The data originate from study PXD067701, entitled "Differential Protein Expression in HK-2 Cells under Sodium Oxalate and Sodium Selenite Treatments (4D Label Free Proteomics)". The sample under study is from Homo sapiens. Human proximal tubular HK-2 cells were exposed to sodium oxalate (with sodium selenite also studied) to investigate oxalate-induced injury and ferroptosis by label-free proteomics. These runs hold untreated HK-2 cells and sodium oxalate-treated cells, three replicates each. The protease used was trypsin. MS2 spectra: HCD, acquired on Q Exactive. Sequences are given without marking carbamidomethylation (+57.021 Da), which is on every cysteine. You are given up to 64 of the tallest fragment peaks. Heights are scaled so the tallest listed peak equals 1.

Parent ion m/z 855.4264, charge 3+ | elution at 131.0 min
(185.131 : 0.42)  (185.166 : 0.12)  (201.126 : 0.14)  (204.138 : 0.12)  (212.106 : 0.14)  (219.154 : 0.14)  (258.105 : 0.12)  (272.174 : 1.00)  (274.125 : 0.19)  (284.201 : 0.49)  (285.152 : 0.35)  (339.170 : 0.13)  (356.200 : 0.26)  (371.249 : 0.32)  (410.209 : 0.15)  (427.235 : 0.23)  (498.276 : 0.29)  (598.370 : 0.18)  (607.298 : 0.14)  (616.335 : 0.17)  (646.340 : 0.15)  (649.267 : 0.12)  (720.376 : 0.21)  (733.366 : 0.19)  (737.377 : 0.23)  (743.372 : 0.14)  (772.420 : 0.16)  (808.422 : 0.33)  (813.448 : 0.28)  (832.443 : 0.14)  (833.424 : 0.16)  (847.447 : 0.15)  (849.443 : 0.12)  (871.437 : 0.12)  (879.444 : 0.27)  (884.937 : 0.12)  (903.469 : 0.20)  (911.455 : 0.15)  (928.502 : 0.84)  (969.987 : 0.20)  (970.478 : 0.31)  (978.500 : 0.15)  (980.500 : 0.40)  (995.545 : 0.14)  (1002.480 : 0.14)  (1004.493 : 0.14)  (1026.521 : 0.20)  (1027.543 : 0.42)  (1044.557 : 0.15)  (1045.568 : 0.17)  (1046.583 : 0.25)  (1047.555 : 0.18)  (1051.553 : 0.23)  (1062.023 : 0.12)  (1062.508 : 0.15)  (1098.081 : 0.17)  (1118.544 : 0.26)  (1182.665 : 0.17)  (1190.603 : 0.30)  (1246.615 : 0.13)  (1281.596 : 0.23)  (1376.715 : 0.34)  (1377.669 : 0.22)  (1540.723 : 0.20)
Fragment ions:
272.17,y2
371.25,y3
598.37,y5
813.45,y7
928.50,y8
1027.54,y9
1190.60,y10
185.13,b2
284.20,b3
871.44,b9
1002.48,b10
911.46,y8-NH3
Assignment: ALVIGGEACMWGEYVDNTNLVPR - good, 90%
Theoretical neutral mass: 2563.2199 Da | Matched intensity: 32% | Bond coverage: 11 of 22 | From protein: Beta-hexosaminidase subunit alpha (HEXA, P06865) | Observed mass: 2563.257 Da | Order not fixed by the main ion series: A1-L2, I4-C9, W11-E13, N17-T18, N19-L20, P22-R23